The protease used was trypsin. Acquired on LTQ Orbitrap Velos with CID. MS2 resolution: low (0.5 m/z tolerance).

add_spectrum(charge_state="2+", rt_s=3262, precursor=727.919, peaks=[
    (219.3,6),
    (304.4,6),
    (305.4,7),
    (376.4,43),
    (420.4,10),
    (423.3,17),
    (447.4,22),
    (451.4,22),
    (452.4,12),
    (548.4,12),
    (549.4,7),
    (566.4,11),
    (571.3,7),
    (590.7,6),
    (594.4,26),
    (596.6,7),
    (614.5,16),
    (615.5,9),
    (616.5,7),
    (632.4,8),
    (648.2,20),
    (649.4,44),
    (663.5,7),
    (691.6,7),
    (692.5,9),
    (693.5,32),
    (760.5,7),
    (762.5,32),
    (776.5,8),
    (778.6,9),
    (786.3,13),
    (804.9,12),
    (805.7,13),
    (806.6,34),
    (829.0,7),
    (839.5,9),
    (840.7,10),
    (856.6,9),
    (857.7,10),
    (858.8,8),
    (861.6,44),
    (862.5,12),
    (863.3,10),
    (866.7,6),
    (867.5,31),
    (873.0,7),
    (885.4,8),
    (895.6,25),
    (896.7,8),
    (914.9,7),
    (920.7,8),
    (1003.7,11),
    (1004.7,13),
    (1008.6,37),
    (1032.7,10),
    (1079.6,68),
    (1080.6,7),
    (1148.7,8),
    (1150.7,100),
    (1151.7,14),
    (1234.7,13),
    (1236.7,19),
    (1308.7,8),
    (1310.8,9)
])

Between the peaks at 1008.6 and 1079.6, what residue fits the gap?
The spacing comes out at 71.0. That corresponds to alanine (A), residue mass 71.0.

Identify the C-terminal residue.
R, that is, arginine.

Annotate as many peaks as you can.
mz,ion
423.3,y3
649.4,y5
762.5,y6
861.6,y7
1008.6,y8
1079.6,y9
376.4,b1
447.4,b2
594.4,b3
693.5,b4
806.6,b5
1032.7,b7
632.4,y5-NH3
566.4,a3
778.6,a5
1004.7,a7
862.5,y7 M+1
1080.6,y9 M+1

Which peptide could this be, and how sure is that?
[+304.2054]-AAFVLPEFTR
Confidence: 0.99

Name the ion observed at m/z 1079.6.
The peak at m/z 1079.6 comes from y9, that is, the last 9 residues (AFVLPEFTR), charge 1+.

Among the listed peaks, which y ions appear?
y3, y5, y6, y7, y8 and y9.